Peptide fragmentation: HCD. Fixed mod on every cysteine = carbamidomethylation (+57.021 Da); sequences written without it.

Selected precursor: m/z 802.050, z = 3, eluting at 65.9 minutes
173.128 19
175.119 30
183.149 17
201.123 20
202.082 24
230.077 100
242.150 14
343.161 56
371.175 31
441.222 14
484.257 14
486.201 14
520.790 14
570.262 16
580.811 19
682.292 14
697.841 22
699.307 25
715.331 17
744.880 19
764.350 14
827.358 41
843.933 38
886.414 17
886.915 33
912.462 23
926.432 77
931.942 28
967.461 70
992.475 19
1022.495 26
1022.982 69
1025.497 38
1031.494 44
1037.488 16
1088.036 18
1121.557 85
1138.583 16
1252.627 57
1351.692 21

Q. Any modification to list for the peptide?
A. The answer is no.

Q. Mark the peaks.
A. y1 +R (175.119), y3 +HE (441.222), y4 +E (570.262), y5 +E (699.307), y6 +Q (827.358), y7 +V (926.432), y8 +V (1025.497), y9 +L (1138.583), y10 +N (1252.627), y11 +V (1351.692), y12^2 +H (744.880), y15^2 +CVD (931.942), y16^2 +A (967.461), y17^2 +Q (1031.494), y18^2 +I (1088.036), b2 +ND (230.077), b3 +I (343.161), y9-NH3 (1121.557), y17-H2O^2 (1022.495), y17-NH3^2 (1022.982), a2 (202.082), int. IQ (242.150)

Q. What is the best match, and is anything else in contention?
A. NDIQACVDHVNLVVQEEHER (confidence 0.99)

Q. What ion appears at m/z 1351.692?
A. m/z 1351.692 is identified as y11, representing the last 11 residues (VNLVVQEEHER), charge 1+.

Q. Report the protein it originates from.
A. Ras GTPase-activating-like protein IQGAP1 (IQGAP1, P46940), residues 519 to 538.